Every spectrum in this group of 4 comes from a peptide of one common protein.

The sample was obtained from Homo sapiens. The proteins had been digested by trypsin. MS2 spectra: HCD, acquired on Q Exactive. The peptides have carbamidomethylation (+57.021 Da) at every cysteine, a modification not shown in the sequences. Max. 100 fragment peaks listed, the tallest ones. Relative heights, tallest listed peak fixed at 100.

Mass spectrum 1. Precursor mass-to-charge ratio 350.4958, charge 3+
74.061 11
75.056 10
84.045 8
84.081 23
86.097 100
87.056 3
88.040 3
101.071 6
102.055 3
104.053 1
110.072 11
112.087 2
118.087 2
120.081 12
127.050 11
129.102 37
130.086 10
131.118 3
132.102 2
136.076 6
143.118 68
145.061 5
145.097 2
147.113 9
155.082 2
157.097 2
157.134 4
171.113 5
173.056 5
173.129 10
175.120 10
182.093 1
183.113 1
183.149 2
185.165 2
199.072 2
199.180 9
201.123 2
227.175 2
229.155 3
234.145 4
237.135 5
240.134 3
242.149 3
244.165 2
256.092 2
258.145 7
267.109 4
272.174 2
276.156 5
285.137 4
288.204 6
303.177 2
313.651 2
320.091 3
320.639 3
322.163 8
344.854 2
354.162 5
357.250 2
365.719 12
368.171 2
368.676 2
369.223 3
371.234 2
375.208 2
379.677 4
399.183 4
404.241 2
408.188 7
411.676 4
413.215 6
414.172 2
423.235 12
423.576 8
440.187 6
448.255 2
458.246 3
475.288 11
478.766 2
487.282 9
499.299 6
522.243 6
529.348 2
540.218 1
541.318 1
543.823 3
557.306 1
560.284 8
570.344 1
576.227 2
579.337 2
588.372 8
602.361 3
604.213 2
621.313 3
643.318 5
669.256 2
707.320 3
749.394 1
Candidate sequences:
- GIGDM(ox)FHEK (99%)
Fragment matches:
y1++	74.061
imm(E-H2O)	84.045
imm(K-NH3)	84.081
imm(L/I)	86.097
imm(D)	88.040
imm(E)	102.055
imm(M)	104.053
imm(H)	110.072
imm(F)	120.081
y1-H2O	129.102
y1-NH3	130.086
a2	143.118
int GD-CO	145.061
y1	147.113
b2	171.113
int GD	173.056
y2-H2O	258.145
int HE	267.109
y2	276.156
int FH	285.137
int GDM(ox)	320.091
y5-CH4SO++	322.163
y5++	354.162
y6-CH4SO++	379.677
y7-CH4SO++	408.188
y6++	411.676
y3	413.215
y7++	440.187
y4	560.284
y5-CH4SO	643.318
y5	707.320

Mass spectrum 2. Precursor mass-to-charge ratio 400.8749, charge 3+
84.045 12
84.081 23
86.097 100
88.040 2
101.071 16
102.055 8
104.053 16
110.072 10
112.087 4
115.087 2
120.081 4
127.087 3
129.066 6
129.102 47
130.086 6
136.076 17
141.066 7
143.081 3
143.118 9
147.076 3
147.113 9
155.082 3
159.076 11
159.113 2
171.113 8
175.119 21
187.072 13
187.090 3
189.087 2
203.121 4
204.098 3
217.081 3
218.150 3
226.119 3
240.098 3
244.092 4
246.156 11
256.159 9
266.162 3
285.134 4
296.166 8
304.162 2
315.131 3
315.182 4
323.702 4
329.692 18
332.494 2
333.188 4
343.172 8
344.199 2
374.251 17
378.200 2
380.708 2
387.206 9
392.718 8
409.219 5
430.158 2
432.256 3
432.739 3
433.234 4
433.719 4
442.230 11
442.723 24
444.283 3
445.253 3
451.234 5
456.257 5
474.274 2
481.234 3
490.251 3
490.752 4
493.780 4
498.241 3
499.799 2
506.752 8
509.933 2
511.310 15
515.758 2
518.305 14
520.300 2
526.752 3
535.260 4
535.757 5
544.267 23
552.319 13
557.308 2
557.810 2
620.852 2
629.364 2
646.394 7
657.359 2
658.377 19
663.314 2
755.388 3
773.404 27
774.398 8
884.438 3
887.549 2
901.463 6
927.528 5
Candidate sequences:
- LGEQN(deam)FHKAR (99%)
Fragment matches:
imm(E-H2O)	84.045
imm(K-NH3)	84.081
imm(L/I)	86.097
imm(Q)	101.071
imm(E)	102.055
imm(H)	110.072
imm(R-NH3)	112.087
imm(F)	120.081
a2	143.118
int GE-CO	159.076
b2	171.113
y1	175.119
int GE	187.072
int QN(deam)	244.092
y2	246.156
y4++	256.159
int HK	266.162
int FH	285.134
int GEQ	315.131
y5++	329.692
y3	374.251
y6++	387.206
int GEQN(deam)	430.158
y7-NH3++	442.723
y7++	451.234
y8-H2O++	506.752
y4	511.310
y8++	515.758
y9-H2O++	535.260
y9-NH3++	535.757
y9++	544.267
y5	658.377
y6	773.404
y7-NH3	884.438
y7	901.463

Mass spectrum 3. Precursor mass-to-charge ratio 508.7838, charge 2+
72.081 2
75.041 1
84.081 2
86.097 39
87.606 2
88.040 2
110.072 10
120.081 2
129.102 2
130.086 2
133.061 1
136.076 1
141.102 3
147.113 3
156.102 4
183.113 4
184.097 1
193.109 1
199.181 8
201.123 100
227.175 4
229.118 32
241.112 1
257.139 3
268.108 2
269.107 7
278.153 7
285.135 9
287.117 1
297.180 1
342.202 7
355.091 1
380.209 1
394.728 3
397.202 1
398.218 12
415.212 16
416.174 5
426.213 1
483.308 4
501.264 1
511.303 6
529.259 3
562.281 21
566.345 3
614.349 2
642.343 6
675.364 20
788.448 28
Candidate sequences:
- DILLFHMK (99%)
Fragment matches:
imm(K-NH3)	84.081
imm(L/I)	86.097
a1	88.040
imm(H)	110.072
imm(F)	120.081
y1-H2O	129.102
y1-NH3	130.086
y1	147.113
int IL-CO	199.181
a2	201.123
int IL	227.175
b2	229.118
int HM-CO	241.112
int FH-CO	257.139
int HM	269.107
y2	278.153
int FH	285.135
b3	342.202
y6++	394.728
y3-H2O	397.202
int LFH	398.218
y3	415.212
int FHM	416.174
int LLFH	511.303
int LFHM	529.259
y4	562.281
y5	675.364
y6	788.448

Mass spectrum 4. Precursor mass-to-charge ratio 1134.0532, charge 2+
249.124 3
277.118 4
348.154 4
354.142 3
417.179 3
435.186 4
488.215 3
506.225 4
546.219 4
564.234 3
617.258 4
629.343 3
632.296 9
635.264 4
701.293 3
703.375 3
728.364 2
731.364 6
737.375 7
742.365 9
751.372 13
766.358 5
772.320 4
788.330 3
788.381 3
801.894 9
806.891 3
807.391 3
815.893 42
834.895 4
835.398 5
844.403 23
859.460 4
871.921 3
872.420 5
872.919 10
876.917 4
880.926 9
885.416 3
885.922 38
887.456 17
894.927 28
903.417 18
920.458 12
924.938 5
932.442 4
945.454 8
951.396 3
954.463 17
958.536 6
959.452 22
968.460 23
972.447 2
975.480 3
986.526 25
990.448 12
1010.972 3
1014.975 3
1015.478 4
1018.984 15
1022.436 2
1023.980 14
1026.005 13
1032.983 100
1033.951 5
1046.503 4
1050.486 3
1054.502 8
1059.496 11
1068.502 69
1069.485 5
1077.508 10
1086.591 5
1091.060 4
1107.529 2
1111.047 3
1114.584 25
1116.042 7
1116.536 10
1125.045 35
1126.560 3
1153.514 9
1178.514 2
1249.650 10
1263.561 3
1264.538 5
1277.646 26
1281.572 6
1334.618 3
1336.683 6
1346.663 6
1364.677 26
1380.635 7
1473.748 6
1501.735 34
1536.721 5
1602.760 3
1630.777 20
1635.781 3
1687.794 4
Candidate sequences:
- SETGTRVGVVQYSHEGTFEAI (99%)
Fragment matches:
int TF	249.124
int FE	277.118
int FEA	348.154
int SHE	354.142
int EGTF	435.186
b6	632.296
a7	703.375
b7	731.364
b14-H2O++	742.365
b14++	751.372
y7	766.358
b8	788.381
b15-H2O++	806.891
b15-H2O++ isotope	807.391
b15++	815.893
b16-H2O++	835.398
b16++	844.403
a9	859.460
y8-H2O	885.416
b17-H2O++	885.922
b9	887.456
b17++	894.927
y8	903.417
b18-H2O++	959.452
b18++	968.460
y9-H2O	972.447
y18++	975.480
b10	986.526
y9	990.448
b19-H2O++	1023.980
y19++	1026.005
b19++	1032.983
b20-H2O++	1059.496
b20++	1068.502
a11	1086.591
b11	1114.584
precursor-H2O++	1125.045
y10	1153.514
a12	1249.650
y11-H2O	1263.561
y11-NH3	1264.538
b12	1277.646
y11	1281.572
a13	1336.683
b13-H2O	1346.663
b13	1364.677
y12	1380.635
a14	1473.748
b14	1501.735
y14	1536.721
b15	1630.777
y15	1635.781
b16	1687.794

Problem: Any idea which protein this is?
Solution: Collagen alpha-2(VI) chain (COL6A2, P12110).

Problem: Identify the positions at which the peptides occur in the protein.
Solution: DILLFHMK (64-71), SETGTRVGVVQYSHEGTFEAI (654-674), GIGDMFHEK (758-766), LGEQNFHKAR (844-853).

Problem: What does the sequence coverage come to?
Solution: Residue count: 48 covered of 1019 total (5%).